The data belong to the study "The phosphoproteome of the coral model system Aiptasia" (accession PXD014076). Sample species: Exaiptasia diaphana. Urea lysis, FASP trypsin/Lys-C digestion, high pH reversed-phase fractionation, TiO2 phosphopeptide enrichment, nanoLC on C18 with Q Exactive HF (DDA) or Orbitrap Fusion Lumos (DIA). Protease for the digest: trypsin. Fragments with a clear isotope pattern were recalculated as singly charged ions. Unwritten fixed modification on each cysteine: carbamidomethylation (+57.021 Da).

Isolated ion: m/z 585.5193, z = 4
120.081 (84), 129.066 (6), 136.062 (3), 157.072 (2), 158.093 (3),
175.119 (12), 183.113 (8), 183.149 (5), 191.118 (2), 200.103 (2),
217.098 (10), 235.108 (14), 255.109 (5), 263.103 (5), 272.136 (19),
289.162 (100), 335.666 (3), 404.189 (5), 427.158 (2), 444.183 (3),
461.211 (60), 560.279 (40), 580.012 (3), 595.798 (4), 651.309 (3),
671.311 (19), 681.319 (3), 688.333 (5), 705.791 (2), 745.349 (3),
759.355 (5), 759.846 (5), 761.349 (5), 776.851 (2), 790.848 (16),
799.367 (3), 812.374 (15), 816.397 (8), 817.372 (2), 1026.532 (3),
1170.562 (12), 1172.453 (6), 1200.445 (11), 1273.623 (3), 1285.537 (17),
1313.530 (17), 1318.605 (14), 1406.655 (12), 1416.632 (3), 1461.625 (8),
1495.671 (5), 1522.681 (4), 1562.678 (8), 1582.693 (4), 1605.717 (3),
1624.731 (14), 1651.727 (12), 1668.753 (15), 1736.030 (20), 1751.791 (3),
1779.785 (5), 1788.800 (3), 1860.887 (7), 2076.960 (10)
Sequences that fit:
1. FDTDNQEIQALPLGAQVGDNR + a calcium ion in place of two protons (+37.947 Da) (site open) (prob. 0.90)
Neutral mass: 2338.048 Da
Annotation:
120.081 (84) <immonium F>, 129.066 (6) <int(GA)>, 136.062 (3) <?>, 157.072 (2) <?>, 158.093 (3) <y1-NH3+>,
175.119 (12) <y1+>, 183.113 (8) <?>, 183.149 (5) <?>, 191.118 (2) <?>, 200.103 (2) <int(QA)>,
217.098 (10) <?>, 235.108 (14) <a2+>, 255.109 (5) <?>, 263.103 (5) <b2+>, 272.136 (19) <y2-NH3+>,
289.162 (100) <y2+>, 335.666 (3) <y6-H2O++>, 404.189 (5) <y3+>, 427.158 (2) <?>, 444.183 (3) <y4-NH3+>,
461.211 (60) <y4+>, 560.279 (40) <y5+>, 580.012 (3) <?>, 595.798 (4) <?>, 651.309 (3) <?>,
671.311 (19) <y6-NH3+>, 681.319 (3) <?>, 688.333 (5) <y6+>, 705.791 (2) <?>, 745.349 (3) <?>,
759.355 (5) <?>, 759.846 (5) <?>, 761.349 (5) <?>, 776.851 (2) <?>, 790.848 (16) <?>,
799.367 (3) <y8-NH3+>, 812.374 (15) <?>, 816.397 (8) <y8+>, 817.372 (2) <?>, 1026.532 (3) <y10+>,
1170.562 (12) <?>, 1172.453 (6) <a10+>, 1200.445 (11) <b10+>, 1273.623 (3) <?>, 1285.537 (17) <a11+>,
1313.530 (17) <b11+>, 1318.605 (14) <?>, 1406.655 (12) <?>, 1416.632 (3) <?>, 1461.625 (8) <?>,
1495.671 (5) <?>, 1522.681 (4) <?>, 1562.678 (8) <b14-H2O+>, 1582.693 (4) <?>, 1605.717 (3) <?>,
1624.731 (14) <?>, 1651.727 (12) <b15+>, 1668.753 (15) <?>, 1736.030 (20) <?>, 1751.791 (3) <a16+>,
1779.785 (5) <b16+>, 1788.800 (3) <?>, 1860.887 (7) <y17+>, 2076.960 (10) <y19+>